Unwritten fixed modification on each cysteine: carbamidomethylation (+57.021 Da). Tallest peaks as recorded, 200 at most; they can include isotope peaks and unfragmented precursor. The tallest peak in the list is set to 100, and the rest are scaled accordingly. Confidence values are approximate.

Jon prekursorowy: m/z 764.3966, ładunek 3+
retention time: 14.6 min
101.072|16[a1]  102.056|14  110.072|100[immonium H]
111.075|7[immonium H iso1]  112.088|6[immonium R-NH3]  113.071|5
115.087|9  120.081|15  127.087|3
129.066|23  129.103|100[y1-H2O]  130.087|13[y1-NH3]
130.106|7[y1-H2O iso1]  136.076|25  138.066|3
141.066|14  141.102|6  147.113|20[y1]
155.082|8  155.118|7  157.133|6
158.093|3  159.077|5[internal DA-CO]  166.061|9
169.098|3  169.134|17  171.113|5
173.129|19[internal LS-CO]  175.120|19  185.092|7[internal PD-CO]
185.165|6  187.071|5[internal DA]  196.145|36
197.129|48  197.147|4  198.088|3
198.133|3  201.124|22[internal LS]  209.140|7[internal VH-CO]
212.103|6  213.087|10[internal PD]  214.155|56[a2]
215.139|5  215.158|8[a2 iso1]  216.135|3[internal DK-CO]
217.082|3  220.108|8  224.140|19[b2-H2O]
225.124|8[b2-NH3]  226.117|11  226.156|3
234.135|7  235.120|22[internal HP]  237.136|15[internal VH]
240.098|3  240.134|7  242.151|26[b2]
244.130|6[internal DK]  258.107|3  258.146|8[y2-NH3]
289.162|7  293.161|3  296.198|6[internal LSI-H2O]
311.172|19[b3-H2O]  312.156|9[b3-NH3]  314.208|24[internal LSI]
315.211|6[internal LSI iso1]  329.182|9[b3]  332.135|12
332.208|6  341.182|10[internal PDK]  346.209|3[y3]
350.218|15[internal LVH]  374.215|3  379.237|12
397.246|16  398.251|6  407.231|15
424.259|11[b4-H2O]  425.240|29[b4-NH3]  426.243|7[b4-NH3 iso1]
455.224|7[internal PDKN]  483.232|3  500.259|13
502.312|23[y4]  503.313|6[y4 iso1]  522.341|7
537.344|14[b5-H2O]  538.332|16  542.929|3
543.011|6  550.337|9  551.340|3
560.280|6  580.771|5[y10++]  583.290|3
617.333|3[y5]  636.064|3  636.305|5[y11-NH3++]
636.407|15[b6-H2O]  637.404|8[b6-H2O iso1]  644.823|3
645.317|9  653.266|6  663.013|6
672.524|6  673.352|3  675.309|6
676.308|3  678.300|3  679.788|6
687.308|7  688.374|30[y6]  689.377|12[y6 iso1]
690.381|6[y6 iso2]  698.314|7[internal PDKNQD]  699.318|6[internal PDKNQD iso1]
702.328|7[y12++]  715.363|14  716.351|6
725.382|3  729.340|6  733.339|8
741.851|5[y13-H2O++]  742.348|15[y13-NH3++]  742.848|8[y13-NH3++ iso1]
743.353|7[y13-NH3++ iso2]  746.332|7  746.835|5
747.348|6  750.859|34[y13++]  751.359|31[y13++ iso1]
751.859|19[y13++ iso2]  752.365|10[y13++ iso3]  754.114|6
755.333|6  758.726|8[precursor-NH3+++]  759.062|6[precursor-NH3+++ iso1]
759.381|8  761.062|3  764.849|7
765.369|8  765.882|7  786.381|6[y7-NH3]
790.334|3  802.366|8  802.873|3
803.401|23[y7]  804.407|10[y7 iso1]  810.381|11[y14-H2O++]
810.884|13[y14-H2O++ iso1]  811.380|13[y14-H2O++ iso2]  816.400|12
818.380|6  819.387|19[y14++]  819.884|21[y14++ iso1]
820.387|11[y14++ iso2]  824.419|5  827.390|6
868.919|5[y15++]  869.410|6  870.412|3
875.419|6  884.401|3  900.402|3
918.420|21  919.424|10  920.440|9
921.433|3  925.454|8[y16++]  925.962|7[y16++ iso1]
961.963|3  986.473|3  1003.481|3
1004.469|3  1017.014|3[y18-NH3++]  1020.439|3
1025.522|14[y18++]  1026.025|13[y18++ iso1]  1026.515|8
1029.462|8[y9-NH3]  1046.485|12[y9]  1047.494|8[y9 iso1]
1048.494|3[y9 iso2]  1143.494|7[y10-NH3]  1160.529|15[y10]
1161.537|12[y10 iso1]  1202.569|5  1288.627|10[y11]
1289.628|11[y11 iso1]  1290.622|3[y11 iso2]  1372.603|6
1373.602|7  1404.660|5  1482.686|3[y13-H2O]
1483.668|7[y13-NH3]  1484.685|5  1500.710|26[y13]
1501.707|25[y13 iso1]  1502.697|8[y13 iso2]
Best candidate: QLSILVHPDKNQDDADRAQK, 0.99
Modified residues: none; Molecular formula: C96H159N31O34; Mass error: +0.6 ppm; Intensity explained: 61%; Backbone bonds with an ion: 16 of 19; Protein: DnaJ homolog subfamily C member 8 (DNAJC8, O75937); Protein positions: 79-98; Protein's organism: Homo sapiens; Neutral mass: 2290.168 Da; Order not shown by the fragments: Q1-L2, Q12-D13, A18-Q19

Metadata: The biological source of the sample is Homo sapiens. For digestion, trypsin was used. The spectra were recorded with HCD fragmentation.